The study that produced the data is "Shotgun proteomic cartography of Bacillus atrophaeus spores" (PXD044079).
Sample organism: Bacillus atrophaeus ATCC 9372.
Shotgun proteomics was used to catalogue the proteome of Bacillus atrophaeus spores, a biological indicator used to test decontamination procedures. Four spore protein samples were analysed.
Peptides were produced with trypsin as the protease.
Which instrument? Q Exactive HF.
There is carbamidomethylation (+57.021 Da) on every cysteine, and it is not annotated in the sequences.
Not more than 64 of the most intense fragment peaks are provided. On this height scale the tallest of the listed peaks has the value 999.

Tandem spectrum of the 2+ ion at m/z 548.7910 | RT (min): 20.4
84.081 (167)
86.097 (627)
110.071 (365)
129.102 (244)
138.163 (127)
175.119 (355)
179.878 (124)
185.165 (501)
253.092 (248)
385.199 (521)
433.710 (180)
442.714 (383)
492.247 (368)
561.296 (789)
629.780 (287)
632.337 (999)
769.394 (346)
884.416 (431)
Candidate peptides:
1. IVDHAGVTER (very high, 99%)
Modifications: none
Molecular formula: C46H77N15O16
Calculated mass: 1095.5673 Da
Precursor error: +0.2 ppm
Bond coverage: 6 of 9
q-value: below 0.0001
Protein: Ribosomal RNA small subunit methyltransferase A (ksgA, A0ABM5M3K5)
Precursor neutral mass: 1095.567 Da
Stretches of unproven order: G6-E9
Identified fragments:
84.081 (167) [?]
86.097 (627) [immonium L/I]
110.071 (365) [immonium H]
129.102 (244) [?]
138.163 (127) [?]
175.119 (355) [y1]
179.878 (124) [?]
185.165 (501) [a2]
253.092 (248) [int DH]
385.199 (521) [y7++]
433.710 (180) [y8-H2O++]
442.714 (383) [y8++]
492.247 (368) [y9++]
561.296 (789) [y5]
629.780 (287) [?]
632.337 (999) [y6]
769.394 (346) [y7]
884.416 (431) [y8]